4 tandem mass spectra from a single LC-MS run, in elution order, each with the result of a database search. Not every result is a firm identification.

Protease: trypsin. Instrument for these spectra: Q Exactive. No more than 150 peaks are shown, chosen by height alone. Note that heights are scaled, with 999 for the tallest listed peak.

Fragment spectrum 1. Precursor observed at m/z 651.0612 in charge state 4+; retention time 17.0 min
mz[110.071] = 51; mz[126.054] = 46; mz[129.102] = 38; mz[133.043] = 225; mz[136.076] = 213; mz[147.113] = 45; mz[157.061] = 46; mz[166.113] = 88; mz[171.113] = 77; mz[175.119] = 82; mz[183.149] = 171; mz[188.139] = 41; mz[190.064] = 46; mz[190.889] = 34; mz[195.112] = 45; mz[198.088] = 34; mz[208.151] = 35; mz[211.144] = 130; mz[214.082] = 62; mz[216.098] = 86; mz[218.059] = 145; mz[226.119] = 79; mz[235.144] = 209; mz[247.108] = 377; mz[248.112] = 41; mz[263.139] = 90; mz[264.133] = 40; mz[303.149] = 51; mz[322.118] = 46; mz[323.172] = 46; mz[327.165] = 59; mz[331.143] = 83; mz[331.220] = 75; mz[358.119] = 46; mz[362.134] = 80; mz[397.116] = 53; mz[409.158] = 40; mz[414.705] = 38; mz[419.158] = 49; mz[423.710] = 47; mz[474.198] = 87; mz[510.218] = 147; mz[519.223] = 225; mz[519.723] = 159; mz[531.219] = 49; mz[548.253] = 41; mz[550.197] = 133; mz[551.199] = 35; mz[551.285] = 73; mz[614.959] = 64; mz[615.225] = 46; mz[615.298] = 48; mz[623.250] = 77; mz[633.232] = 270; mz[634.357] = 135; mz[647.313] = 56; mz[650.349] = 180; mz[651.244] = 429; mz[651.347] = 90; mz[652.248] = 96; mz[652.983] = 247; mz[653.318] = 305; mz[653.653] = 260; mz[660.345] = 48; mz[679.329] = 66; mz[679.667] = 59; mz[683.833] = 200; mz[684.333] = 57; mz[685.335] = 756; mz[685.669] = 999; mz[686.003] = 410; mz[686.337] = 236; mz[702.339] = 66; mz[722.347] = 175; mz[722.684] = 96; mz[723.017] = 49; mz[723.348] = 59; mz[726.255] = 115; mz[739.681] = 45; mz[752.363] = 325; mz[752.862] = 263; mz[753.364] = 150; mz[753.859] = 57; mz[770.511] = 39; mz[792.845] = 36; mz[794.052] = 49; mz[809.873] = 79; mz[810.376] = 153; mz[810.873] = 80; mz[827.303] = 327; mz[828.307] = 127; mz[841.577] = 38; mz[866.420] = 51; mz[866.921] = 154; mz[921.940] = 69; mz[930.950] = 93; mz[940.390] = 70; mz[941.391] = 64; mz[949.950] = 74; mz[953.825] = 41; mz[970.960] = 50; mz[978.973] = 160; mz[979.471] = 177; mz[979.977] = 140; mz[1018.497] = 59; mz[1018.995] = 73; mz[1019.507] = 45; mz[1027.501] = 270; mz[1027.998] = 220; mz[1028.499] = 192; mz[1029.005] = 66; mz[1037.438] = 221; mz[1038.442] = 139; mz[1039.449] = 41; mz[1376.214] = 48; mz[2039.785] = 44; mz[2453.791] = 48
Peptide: IGC[Carbamidomethyl]SQPPQIDHGTISSSSSAEERR at M+2
ID confidence: 0.99
Runners-up: nothing close
Order not shown by the fragments: I1-G2, S4-Q5, P7-Q8, G12-I14, A20-E22
What each peak is: y19+++ iso1 (685.669), y19+++ (685.335), y19+++ iso2 (686.003), y14++ (752.363), y18+++ iso1 (653.318), y19++ (1027.501), y14++ iso1 (752.862), y18+++ iso2 (653.653), y18+++ (652.983), y19+++ iso3 (686.337), C(cam) immonium (133.043), y19++ iso1 (1027.998), y13++ (683.833), y19++ iso2 (1028.499), y18++ iso1 (979.471), y18++ (978.973), y16++ iso1 (866.921), y22+++ (810.376), y14++ iso2 (753.364), y18++ iso2 (979.977), y2++ (166.113), b3 (331.143), y1 (175.119), y15++ (809.873), b2 (171.113), y2 (331.220), int PPQID (551.285), y19-H2O++ iso1 (1018.995), y17-NH3++ (921.940), y19++ iso3 (1029.005), y19-H2O++ (1018.497), y14++ iso3 (753.859), y13++ iso1 (684.333), a3 (303.149), H immonium (110.071), y16++ (866.420), y5 (660.345), int QPP (323.172), y10++ (548.253)

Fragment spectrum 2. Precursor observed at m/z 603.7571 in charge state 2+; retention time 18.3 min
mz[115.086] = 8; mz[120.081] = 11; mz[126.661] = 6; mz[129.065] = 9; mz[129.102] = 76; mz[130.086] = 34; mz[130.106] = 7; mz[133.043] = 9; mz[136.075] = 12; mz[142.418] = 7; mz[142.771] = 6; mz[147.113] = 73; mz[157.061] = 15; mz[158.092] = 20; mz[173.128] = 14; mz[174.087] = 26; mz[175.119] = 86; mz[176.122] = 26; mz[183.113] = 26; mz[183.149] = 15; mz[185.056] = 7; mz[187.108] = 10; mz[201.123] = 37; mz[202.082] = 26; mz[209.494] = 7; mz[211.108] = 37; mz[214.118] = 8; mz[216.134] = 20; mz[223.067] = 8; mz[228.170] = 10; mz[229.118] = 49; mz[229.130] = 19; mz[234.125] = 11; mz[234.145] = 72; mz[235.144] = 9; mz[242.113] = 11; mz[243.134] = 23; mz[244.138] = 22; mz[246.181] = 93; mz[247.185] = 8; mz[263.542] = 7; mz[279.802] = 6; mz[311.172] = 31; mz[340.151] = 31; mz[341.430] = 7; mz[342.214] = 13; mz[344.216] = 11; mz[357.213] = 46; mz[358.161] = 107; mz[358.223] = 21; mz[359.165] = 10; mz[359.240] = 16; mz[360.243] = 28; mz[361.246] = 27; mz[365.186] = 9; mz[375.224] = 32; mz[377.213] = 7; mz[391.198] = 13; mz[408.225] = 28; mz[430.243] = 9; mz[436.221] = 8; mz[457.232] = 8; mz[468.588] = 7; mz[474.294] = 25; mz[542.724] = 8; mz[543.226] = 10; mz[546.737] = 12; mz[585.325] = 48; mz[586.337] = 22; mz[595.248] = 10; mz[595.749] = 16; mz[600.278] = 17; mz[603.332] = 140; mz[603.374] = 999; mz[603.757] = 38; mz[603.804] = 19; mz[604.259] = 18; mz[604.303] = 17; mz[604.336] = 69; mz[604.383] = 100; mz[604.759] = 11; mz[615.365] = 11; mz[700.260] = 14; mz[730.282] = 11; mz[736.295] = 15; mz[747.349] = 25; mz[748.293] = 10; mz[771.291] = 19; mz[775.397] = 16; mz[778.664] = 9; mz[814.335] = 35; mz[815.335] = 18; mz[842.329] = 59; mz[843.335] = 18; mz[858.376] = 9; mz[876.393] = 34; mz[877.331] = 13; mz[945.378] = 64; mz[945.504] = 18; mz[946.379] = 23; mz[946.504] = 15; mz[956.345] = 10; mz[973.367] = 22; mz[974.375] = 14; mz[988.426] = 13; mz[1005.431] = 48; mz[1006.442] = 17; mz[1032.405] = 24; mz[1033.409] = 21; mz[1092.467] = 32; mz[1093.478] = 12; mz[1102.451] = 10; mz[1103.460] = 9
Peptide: no reliable match

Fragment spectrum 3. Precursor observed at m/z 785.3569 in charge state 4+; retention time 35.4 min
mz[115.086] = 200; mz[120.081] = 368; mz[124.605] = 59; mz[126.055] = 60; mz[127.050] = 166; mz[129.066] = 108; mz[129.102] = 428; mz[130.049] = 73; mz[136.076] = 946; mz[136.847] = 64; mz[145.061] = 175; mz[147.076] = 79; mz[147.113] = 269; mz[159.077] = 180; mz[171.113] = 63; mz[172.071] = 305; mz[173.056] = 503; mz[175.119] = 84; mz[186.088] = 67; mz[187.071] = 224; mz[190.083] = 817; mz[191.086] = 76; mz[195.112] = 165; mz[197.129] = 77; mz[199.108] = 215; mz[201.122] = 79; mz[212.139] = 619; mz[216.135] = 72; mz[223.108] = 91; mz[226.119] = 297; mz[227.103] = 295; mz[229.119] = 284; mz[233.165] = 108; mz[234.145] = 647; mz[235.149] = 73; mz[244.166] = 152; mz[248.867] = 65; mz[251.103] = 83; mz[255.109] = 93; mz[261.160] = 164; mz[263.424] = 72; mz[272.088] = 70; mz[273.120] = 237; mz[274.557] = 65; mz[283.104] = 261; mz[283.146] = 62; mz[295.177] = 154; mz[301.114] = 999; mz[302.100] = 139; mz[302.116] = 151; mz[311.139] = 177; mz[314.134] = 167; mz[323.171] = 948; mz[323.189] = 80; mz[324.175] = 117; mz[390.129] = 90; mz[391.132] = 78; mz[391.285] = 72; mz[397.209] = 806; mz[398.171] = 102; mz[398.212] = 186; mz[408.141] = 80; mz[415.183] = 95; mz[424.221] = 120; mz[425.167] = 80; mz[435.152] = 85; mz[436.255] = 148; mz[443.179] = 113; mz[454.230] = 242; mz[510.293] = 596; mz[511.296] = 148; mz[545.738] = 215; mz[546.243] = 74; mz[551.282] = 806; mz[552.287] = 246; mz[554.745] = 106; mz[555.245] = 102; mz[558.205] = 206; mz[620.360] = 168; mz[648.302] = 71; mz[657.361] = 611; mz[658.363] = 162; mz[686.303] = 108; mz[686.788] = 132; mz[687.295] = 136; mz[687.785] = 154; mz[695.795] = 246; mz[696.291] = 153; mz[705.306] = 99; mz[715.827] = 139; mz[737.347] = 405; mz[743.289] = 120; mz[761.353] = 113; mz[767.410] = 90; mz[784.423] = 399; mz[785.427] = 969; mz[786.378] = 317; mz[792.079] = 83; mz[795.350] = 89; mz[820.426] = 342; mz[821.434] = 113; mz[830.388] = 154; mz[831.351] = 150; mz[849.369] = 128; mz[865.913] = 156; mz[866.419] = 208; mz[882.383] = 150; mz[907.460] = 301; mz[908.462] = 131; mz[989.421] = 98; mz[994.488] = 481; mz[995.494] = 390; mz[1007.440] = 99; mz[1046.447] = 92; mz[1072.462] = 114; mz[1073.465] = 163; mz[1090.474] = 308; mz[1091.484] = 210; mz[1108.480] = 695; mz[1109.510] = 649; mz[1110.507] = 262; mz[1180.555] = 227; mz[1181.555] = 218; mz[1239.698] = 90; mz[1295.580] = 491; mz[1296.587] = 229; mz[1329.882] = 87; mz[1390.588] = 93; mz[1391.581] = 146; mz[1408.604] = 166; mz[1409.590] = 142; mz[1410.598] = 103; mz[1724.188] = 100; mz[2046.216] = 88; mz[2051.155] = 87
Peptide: N[Deamidated]GQPESEDKYGTTPPQLDADSSYFLYSK
ID confidence: 0.95
Runners-up: nothing close
Order not shown by the fragments: N1-G2, E5-E7, D8-T13, P14-L17
What each peak is: b3 (301.114), int PPQ (323.171), Y immonium (136.076), y3 (397.209), int PPQLD (551.282), y9 (1109.510), y2 (234.145), y5 (657.361), y4 (510.293), b2 (173.056), y11 (1295.580), y8 (994.488), y1-H2O (129.102), y8 iso1 (995.494), F immonium (120.081), y6 (820.426), y7 (907.460), int QP (226.119), int PE (227.103), int LD (229.119), y1 (147.113), y9 iso1 (1110.507), b3-H2O (283.104), int PPQLD iso1 (552.287), b13-H2O++ (695.795), y7++ (454.230), a3 (273.120), y11 iso1 (1296.587), y10 (1180.555), int DA (187.071), y10 iso1 (1181.555), y3++ (199.108), y15++ iso1 (866.419), int PESED (558.205), y3 iso1 (398.212), int GT (159.077), int YF (311.139), a2 (145.061), int PES (314.134), int PP (195.112), int FL (261.160), y5 iso1 (658.363), y15++ (865.913), b13-H2O++ iso1 (696.291), b3 iso1 (302.116), y4 iso1 (511.296), int PPQL (436.255), b13-H2O iso1 (1391.581), int DAD (302.100), y7 iso1 (908.462), int YFL (424.221), b7 (743.289), int PPQ iso1 (324.175), int PESE (443.179), y6 iso1 (821.434), int FL-CO (233.165), int PESEDK (686.303), b4 (398.171), int LDAD (415.183), b13-H2O (1390.588), int SY-CO (223.108), int SY (251.103), int LD-CO (201.122), y2 iso1 (235.149), y2-H2O (216.135), int GQ (186.088), int YF-CO (283.146)

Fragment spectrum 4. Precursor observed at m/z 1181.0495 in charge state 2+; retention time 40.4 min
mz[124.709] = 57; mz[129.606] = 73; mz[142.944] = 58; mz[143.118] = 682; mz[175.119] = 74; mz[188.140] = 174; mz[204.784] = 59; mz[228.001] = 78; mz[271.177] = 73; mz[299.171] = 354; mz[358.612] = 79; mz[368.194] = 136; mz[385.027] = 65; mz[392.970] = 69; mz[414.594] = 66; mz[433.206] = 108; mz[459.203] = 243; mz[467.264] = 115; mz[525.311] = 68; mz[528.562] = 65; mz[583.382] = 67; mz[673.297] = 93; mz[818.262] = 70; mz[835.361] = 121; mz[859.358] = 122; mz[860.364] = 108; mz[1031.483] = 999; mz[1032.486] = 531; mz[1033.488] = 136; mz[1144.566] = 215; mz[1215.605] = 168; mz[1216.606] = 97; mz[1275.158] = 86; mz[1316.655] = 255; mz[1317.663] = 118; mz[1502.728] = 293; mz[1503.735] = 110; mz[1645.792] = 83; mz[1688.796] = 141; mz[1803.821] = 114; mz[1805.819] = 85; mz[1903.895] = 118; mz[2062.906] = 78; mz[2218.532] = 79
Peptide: [Carbamidomethyl]-IQC[Carbamidomethyl]VDGEWTALPVC[Carbamidomethyl]IEEER
ID confidence: 0.70
Runners-up: nothing close
What each peak is: y8 (1031.483), a1 (143.118), y8 iso1 (1032.486), b2 (299.171), y12 (1502.728), y11 (1316.655), b3 (459.203), y9 (1144.566), y10 (1215.605), y14 (1688.796), y8 iso2 (1033.488), b7 (859.358), y6 (835.361), y11 iso1 (1317.663), y15 (1803.821), y12 iso1 (1503.735), y3 (433.206), b7 iso1 (860.364), y10 iso1 (1216.606), b5 (673.297), y17 (2062.906), y1 (175.119), a2 (271.177)